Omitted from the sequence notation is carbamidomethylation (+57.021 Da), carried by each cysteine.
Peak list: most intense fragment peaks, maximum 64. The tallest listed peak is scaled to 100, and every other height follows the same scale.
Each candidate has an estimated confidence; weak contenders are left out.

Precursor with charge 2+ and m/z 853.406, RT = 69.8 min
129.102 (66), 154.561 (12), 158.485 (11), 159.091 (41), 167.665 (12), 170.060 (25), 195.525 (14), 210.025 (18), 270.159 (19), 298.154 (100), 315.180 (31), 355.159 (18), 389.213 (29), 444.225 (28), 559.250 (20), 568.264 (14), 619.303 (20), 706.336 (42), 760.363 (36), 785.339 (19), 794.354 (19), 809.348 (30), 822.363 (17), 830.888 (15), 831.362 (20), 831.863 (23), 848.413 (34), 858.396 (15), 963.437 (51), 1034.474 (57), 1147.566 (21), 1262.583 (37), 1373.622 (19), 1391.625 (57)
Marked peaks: y1-H2O (129.10), imm. W (159.09), b2-NH3 (298.15), b2 (315.18), y3 (389.21), b3 (444.23), b4 (559.25), y5 (619.30), y6 (706.34), y14++ (760.36), y8 (848.41), b7 (858.40), y9 (963.44), y10 (1034.47), y11 (1147.57), y12 (1262.58), y13-H2O (1373.62), y13 (1391.63)
Best match: WKEDLADAASTENQK (99%)
Formula: C72H112N20O28; Monoisotopic mass: 1704.7955 Da; Share of listed intensity explained: 71%; Cleavages seen: 10 of 14; Neutral mass: 1704.797 Da; Residues the ladder does not order: T11-E12, N13-K15

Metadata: Organisms in this study: Leishmania tarentolae and Trypanosoma cruzi cruzi. The enzyme used for digestion was trypsin. The instrument used was Q Exactive.